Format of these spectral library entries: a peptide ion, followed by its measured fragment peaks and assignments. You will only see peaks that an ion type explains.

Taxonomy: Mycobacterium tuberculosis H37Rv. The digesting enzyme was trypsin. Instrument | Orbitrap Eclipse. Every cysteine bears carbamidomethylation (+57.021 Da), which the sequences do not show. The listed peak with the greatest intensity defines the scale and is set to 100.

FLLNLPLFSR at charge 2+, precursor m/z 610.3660
120.081/38 "immonium F"
175.120/10 "y1"
200.139/6 "internal LN-28"
228.134/20 "internal LN"
233.165/78 "a2"
261.160/51 "b2"
341.217/10 "internal LLN"
392.197/32 "y3-17"
522.304/7 "y4"
619.359/100 "y5"
732.442/28 "y6"
846.485/69 "y7"
959.570/84 "y8"
Probability: 99%

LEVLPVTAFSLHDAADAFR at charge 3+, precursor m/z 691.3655
120.081/9 "immonium F"
169.133/17 "internal PV-28"
173.092/3 "internal TA"
173.129/3 "internal VT-28"
175.119/10 "y1"
185.164/7 "internal VL-28"
197.128/11 "internal PV"
201.123/5 "internal VT"
213.160/3 "internal VL"
215.139/33 "a2"
243.134/100 "b2"
280.168/6 "internal PVT-18"
298.176/12 "internal PVT"
310.215/4 "internal VLP"
342.203/53 "b3"
369.214/10 "internal PVTA"
393.225/18 "y3"
451.711/4 "y8^2+"
508.252/5 "y4"
625.299/8 "y11^2+"
650.326/15 "y6"
660.820/8 "y12^2+"
711.345/33 "y13^2+"
760.883/9 "y14^2+"
761.381/10 "y14^2+ isotope"
765.357/21 "y7"
800.399/12 "y15-18^2+"
809.406/98 "y15^2+"
865.947/20 "y16^2+"
902.413/29 "y8"
915.473/4 "y17^2+"
1015.494/14 "y9"
1102.527/30 "y10"
1249.597/23 "y11"
1320.633/10 "y12"
1421.678/9 "y13"
Probability: 99%

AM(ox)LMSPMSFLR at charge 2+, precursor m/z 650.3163
120.081/30 "immonium F"
155.081/13 "b2-64"
175.119/51 "y1"
219.080/45 "b2"
288.202/10 "y2"
332.164/66 "b3"
750.398/90 "y6"
837.427/100 "y7"
968.471/80 "y8"
1081.554/94 "y9"
Probability: 99%

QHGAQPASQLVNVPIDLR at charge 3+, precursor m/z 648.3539
175.119/8 "y1"
186.124/4 "internal VN-28"
214.119/8 "internal VN"
216.098/6 "internal SQ"
249.097/4 "b2-17"
288.203/48 "y2"
307.187/16 "y5^2+"
310.151/15 "b6^2+"
326.173/4 "internal PID"
327.204/4 "internal LVN"
345.670/17 "b7^2+"
380.181/7 "b8-18^2+"
384.189/5 "internal QPAS"
389.188/9 "b8^2+"
394.182/4 "b4"
403.230/4 "y3"
444.211/24 "b9-18^2+"
453.216/17 "b9^2+"
497.273/5 "internal PASQL"
500.752/8 "b10-18^2+"
501.248/10 "b10-17^2+"
504.232/11 "b5-18"
505.218/21 "b5-17"
509.758/23 "b10^2+"
516.316/4 "y4"
522.243/28 "b5"
596.343/7 "y5-17"
613.367/100 "y5"
657.337/5 "b13-17^2+"
672.322/4 "b7-18"
673.308/8 "b7-17"
690.333/11 "b7"
712.436/18 "y6"
759.357/6 "b8-18"
777.366/6 "b8"
809.453/10 "y7-17"
826.479/73 "y7"
887.413/10 "b9-18"
888.403/13 "b9-17"
905.422/28 "b9"
908.517/5 "y8-17"
925.547/47 "y8"
1001.485/8 "b10-17"
1018.505/11 "b10"
1038.629/16 "y9"
Probability: 99%